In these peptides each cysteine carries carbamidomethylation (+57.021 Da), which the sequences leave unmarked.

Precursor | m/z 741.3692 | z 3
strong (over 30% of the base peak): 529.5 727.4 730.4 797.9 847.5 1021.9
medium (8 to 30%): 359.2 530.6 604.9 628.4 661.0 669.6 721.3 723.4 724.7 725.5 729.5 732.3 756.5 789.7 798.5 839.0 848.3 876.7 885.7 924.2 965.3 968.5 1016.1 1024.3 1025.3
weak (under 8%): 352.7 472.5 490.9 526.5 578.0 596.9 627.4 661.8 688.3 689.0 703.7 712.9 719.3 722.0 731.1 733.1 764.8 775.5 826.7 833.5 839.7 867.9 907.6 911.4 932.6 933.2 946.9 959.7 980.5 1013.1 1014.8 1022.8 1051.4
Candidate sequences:
  [+43.0058]-HIDSAHLYNNEEQVGLAIR (85%)
Intensity explained: 35%; Cleavages seen: 12 of 18; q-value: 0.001; Measured neutral mass: 2221.086 Da
Marked peaks: y3+ = 359.2 | y4+ = 472.5 | y5+ = 529.5 | y5+ 13C = 530.6 | b10++ = 604.9 | y6+ = 628.4 | b11++ = 669.6 | y12++ = 703.7 | y7+ = 756.5 | b13++ = 797.9 | b14++ = 847.5 | y8+ = 885.7 | y16++ = 907.6 | b16++ = 932.6 | y17++ = 965.3 | b8+ = 980.5 | y9+ = 1014.8 | y18++ = 1021.9

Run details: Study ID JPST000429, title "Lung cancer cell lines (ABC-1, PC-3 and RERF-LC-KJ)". Material from Homo sapiens was analysed. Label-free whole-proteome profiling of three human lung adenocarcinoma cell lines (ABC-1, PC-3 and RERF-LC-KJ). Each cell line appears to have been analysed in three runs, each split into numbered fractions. Recorded for this sample: strain: PC-3; material: cells; health: lung adenocarcinoma. Peptides were produced with trypsin as the protease. The spectra come from LTQ Orbitrap, and fragmentation was by CID. The fragment scans are low resolution (about ±0.5 m/z).